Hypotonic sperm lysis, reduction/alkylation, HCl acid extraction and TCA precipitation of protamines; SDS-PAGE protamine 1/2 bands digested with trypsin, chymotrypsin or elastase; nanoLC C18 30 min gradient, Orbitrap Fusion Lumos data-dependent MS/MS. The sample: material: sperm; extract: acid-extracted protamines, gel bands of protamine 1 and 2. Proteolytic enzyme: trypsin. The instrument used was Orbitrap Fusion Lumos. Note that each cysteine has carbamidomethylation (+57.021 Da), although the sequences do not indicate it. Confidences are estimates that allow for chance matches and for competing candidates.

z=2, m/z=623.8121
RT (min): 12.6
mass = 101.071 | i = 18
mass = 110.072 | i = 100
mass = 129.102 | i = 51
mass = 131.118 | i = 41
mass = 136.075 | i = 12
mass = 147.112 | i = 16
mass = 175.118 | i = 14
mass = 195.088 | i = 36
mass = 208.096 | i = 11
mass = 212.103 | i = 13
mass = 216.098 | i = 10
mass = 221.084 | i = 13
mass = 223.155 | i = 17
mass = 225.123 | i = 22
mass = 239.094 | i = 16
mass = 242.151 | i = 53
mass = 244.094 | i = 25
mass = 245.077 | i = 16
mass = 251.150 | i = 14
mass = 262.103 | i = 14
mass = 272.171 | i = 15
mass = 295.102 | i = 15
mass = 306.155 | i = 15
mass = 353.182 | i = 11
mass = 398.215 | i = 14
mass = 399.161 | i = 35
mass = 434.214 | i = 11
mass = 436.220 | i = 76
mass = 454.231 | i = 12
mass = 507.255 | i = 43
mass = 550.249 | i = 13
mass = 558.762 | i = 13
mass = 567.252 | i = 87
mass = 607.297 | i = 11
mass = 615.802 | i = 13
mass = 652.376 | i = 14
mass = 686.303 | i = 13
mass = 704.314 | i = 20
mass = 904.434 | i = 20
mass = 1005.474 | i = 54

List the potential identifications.
LQTSLHPAHQD, 0.99

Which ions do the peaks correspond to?
- 101.07: imm. Q
- 110.07: imm. H
- 223.16: int. LH-CO
- 225.12: b2-NH3
- 242.15: b2
- 244.09: y2-H2O
- 245.08: y2-NH3
- 251.15: int. LH
- 262.10: y2
- 306.16: int. HPA
- 399.16: y3
- 434.21: int. PAHQ
- 558.76: y10-NH3++
- 567.25: y5
- 686.30: y6-H2O
- 704.31: y6
- 904.43: y8
- 1005.47: y9

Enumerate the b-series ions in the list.
b2.

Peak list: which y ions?
y2, y3, y5, y6, y8 and y9.

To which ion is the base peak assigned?
The signal at m/z 110.072 is annotated imm. H: the immonium ion of histidine.

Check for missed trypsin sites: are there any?
The peptide contains none.